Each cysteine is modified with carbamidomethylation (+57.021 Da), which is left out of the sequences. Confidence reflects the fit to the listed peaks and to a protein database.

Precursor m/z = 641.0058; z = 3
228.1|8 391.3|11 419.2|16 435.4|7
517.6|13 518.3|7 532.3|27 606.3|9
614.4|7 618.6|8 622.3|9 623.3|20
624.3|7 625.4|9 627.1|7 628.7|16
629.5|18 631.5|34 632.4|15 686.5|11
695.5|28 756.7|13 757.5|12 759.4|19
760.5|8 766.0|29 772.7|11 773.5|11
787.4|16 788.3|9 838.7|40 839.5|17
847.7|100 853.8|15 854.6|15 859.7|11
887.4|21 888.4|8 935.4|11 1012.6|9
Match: NLYGTSLDAVQQVINTGK (0.99)
Mods: none | Monoisotopic mass: 1919.9953 Da | Precursor error: +0.2 ppm | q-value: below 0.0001 | Measured neutral mass: 1919.996 Da | Stretches of unproven order: N1-L2, G4-A9, N15-T16, G17-K18
Assignments: y4 = 419.2 | y5 = 532.3 | y6 = 631.5 | y7 = 759.4 | y8 = 887.4 | y15^2 = 766.0 | y16^2 = 847.7 | b2 = 228.1 | b3 = 391.3 | b9 = 935.4 | b13^2 = 695.5 | b16^2 = 859.7 | y6-NH3 = 614.4 | y16-H2O^2 = 838.7 | b13-H2O^2 = 686.5 | y6 isotope = 632.4 | y7 isotope = 760.5 | y8 isotope = 888.4

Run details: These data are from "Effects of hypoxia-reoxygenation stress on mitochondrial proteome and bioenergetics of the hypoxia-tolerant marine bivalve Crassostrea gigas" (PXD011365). The sample comes from Magallana gigas. Recorded for this sample: material: gill mitochondria; extract: phosphoprotein-enriched mitochondrial proteins. enzyme=trypsin. MS2 resolution: low (0.5 m/z tolerance).